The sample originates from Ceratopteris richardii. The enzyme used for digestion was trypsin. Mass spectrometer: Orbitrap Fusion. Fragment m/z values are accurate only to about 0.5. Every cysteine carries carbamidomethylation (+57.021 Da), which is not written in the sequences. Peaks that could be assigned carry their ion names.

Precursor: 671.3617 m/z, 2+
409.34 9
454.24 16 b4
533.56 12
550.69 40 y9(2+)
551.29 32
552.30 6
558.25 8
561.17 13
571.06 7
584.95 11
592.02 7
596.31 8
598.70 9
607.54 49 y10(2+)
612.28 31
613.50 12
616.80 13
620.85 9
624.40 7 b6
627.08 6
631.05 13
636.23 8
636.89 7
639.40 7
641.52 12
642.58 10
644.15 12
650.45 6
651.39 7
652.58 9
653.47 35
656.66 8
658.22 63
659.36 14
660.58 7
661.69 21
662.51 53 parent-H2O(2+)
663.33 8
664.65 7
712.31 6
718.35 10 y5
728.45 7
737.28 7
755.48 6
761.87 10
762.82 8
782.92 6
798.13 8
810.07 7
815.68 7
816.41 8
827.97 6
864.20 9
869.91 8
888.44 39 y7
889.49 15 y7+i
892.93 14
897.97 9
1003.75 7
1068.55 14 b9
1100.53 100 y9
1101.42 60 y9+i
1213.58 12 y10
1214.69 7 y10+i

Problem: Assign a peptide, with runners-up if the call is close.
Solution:
#1 KLPDGLWEEVR | confident

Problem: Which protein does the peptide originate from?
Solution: Pyruvate, phosphate dikinase (KP509_21G000900, A0A8T2S8S2), residues 142 to 152.

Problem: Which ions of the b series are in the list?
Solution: b4, b6 and b9.

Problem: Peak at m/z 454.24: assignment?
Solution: m/z 454.24 is assigned as b4, that is, the first 4 residues (KLPD), charge 1+.